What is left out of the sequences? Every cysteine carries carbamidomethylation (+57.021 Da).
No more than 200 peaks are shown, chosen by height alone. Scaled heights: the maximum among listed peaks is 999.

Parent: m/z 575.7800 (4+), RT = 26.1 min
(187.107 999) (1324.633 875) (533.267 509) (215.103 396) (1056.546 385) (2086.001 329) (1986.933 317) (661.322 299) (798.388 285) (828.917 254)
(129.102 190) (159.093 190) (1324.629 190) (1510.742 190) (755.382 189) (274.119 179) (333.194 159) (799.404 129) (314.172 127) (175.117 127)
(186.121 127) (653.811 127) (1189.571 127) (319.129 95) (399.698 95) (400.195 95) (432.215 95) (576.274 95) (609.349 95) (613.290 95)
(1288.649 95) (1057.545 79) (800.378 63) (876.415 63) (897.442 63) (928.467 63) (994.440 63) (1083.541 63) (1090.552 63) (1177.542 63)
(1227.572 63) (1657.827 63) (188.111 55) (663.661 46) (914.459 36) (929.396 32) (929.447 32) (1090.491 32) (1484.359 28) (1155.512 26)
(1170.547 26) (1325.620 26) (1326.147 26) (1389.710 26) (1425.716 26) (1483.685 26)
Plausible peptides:
1. DVVGSWFGKPGSGEVHQTAGER, 0.99
PTMs: none; Formula: C100H150N30O33; Calculated mass: 2299.0982 Da; Error: -3.2 ppm; Explained intensity: 59%; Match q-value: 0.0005; Protein: LIM domain-containing protein A-like isoform X2 (LOC101511316, A0A1S3DW19); Species: Cicer arietinum; Observed mass: 2299.091 Da
Peaks accounted for:
187.107: a(2)
533.267: y(5)
215.103: b(2)
2086.001: y(20)
1986.933: y(19)
661.322: y(6)
798.388: y(7)
828.917: y(16)++
159.093: imm(W)
1324.629: y(13)
755.382: y(15)++
274.119: int. SW
333.194: int. FGK
314.172: b(3)
175.117: y(1)
653.811: y(13)-H2O++
399.698: y(7)++
432.215: y(4)
897.442: y(8)
1227.572: y(12)
188.111: a(2) iso1
1170.547: y(11)

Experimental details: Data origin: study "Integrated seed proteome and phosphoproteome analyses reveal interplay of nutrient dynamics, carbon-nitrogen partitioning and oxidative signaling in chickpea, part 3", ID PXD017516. In terms of species, the sample is from Cicer arietinum. Conditions of this sample: material: seed; extract: TiO2 phosphopeptide enrichment. Proteins were digested with trypsin. Instrument = TripleTOF 6600.